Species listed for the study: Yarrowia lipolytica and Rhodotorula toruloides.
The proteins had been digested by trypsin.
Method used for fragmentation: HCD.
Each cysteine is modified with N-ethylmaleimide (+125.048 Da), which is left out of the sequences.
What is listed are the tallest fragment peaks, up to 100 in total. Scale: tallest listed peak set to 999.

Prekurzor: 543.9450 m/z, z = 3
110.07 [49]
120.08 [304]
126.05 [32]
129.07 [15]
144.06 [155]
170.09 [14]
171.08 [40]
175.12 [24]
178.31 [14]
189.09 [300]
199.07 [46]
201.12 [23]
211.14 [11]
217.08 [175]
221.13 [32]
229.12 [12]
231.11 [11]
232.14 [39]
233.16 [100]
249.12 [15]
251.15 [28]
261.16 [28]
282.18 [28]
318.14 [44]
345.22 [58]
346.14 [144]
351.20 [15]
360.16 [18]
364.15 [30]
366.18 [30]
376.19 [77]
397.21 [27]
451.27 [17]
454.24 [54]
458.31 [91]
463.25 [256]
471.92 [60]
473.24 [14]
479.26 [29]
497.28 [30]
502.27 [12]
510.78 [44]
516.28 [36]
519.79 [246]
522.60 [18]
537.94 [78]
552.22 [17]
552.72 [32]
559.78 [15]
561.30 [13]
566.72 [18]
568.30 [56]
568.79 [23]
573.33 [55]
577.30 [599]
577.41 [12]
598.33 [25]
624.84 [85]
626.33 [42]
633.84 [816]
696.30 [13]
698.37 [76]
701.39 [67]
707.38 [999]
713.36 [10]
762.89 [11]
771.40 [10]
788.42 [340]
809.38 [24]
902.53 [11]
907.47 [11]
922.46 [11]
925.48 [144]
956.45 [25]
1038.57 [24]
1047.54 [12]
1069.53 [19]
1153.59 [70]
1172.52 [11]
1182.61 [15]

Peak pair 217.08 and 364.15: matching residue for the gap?
They sit 147.07 apart, and that matches phenylalanine (F) (residue mass 147.07).

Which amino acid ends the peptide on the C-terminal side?
R, arginine.

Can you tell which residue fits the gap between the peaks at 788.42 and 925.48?
Gap of 137.06 observed, consistent with residue mass 137.06 for histidine (H).

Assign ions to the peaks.
H immonium 110.07
F immonium 120.08
y1 175.12
a2 189.09
b2-H2O 199.07
internal ID-CO 201.12
b2 217.08
internal TF-CO 221.13
internal ID 229.12
internal TF-H2O 231.11
y2 232.14
internal FI-CO 233.16
internal TF 249.12
internal LH 251.15
internal FI 261.16
y3 345.22
b3-H2O 346.14
y6^2 351.20
b3 364.15
internal DLH 366.18
internal FID 376.19
y8-H2O^2 454.24
y4 458.31
y8^2 463.25
y12^3 471.92
internal IDLH 479.26
y9-H2O^2 510.78
y9^2 519.79
precursor-H2O^3 537.94
y10-H2O^2 568.30
y10-NH3^2 568.79
y5 573.33
y10^2 577.30
y11-H2O^2 624.84
y11^2 633.84
y12-H2O^2 698.37
y6 701.39
y12^2 707.38
y7-NH3 771.40
y7 788.42
y8-H2O 907.47
y8 925.48
y9 1038.57
y10 1153.59
b10 1172.52

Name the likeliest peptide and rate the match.
* DTFIDLHSQDILGR, probability 99%